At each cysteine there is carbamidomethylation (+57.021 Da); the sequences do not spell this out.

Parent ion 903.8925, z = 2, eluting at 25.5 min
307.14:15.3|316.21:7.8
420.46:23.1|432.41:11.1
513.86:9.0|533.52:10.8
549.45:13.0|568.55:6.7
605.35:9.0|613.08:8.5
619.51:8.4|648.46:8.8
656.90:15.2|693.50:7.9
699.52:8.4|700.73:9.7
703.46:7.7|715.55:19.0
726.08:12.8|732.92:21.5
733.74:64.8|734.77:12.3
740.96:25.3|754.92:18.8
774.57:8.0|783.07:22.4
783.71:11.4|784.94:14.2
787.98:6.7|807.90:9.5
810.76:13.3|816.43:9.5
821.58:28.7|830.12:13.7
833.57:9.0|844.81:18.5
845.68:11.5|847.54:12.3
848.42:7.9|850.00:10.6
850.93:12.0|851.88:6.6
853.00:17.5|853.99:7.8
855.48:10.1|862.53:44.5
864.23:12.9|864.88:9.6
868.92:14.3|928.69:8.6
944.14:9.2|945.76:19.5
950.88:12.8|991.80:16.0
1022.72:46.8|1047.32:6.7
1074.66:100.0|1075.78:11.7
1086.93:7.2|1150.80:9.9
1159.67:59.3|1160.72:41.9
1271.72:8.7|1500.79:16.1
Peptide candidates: {"IENYQHCEPSELCK": "99%"}
Mods: only the fixed ones
Theoretical neutral mass: 1805.7713 Da
Share of listed intensity explained: 50%
Cleavages seen: 10 of 13
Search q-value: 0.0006
Order not shown by the fragments: Y4-Q5, P9-S10, C13-K14
Ions assigned:
- 307.14: y2
- 420.46: y3
- 549.45: y4
- 619.51: y5-NH3
- 648.46: b5
- 715.55: y6-H2O
- 726.08: y11^2
- 733.74: y6
- 734.77: y6 13C
- 783.07: y12^2
- 847.54: y13^2
- 862.53: y7
- 1022.72: y8
- 1074.66: b8
- 1075.78: b8 13C
- 1159.67: y9
- 1160.72: y9 13C
- 1500.79: b12

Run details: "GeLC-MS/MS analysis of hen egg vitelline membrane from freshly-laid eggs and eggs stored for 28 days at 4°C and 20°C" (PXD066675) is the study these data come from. The sample is from Gallus gallus. Sample details: strain: Lohmann Tradition laying hens; material: egg vitelline membrane; time: 28 days storage; treatment: storage at 4 °C. Digestion of the proteins employed trypsin. Mass spectrometer used: LTQ Orbitrap Velos. Fragments were measured at unit resolution, so match them within 0.5 m/z.